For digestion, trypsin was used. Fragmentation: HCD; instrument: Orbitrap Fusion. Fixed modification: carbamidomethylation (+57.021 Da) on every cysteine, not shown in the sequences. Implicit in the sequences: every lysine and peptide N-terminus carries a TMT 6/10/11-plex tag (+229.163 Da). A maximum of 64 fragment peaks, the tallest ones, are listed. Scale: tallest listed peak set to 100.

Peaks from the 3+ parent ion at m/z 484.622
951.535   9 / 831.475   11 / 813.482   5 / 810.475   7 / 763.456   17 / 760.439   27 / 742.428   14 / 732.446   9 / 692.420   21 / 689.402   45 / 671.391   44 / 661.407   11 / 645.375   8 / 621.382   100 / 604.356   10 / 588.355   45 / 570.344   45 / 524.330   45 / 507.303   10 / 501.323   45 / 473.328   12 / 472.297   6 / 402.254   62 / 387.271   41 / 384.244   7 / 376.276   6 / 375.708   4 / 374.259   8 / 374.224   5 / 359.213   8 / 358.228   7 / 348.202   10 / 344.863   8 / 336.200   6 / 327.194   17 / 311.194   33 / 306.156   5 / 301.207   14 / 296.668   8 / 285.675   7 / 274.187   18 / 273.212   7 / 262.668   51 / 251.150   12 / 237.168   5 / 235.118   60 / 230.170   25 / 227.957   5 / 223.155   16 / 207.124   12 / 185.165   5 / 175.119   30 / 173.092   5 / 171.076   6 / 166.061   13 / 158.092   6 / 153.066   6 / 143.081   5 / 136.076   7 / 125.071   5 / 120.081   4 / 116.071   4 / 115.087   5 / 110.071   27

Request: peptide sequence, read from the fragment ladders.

The uncharged mass of the precursor at m/z 484.622 (3+) is 1450.844 Da.

y ladder as read from the C-terminus, with water plus a proton (19.018) as the base:
y1 175.119: +156.101 = R
y2 274.187: +99.068 = V
y3 387.271: +113.084 = L/I
y4 524.330: +137.059 = H
y5 621.382: +97.052 = P
y6 692.420: +71.038 = A
y7 763.456: +71.036 = A
y9 951.535: +188.079 = a gap consistent with G + M, or S + T
What remains between the final y ion and the whole peptide (MH+)? 500.32 = residues not identified by this step

With a proton (1.007) as the starting point, the b ladder from the N-terminus reads:
b1 301.207: +300.200 = A with the terminal +229.16
b2 402.254: +101.047 = T
b3 501.323: +99.069 = V
b4 588.355: +87.032 = S
b5 689.402: +101.047 = T
b6 760.439: +71.037 = A
b7 831.475: +71.036 = A

Peptide matched to the spectrum: ATVSTAAPHIVR, computed mass 1450.846 Da. Caveat: nothing in these steps tells L from I.

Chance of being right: 99%
Ions assigned: y1 at 175.119, y2 at 274.187, y3 at 387.271, y4 at 524.330, y4^2 at 262.668, y5 at 621.382, y5^2 at 311.194, y6 at 692.420, y7 at 763.456, y9 at 951.535, b1 at 301.207, b2 at 402.254, b3 at 501.323, b4 at 588.355, b5 at 689.402, b6 at 760.439, b7 at 831.475, y1-NH3 at 158.092, y4-NH3 at 507.303, y5-NH3 at 604.356, b2-H2O at 384.244, b4-H2O at 570.344, b5-H2O at 671.391, b6-H2O at 742.428, a1 at 273.212, a2 at 374.259, a3 at 473.328, a5 at 661.407, a6 at 732.446, internal-AA-CO at 115.087, internal-AA at 143.081, internal-TA at 173.092, internal-PH-CO at 207.124, internal-HI-CO at 223.155, internal-PH at 235.118, internal-HI at 251.150, internal-APH at 306.156, internal-PHI at 348.202, H immonium at 110.071, intact tag at 230.170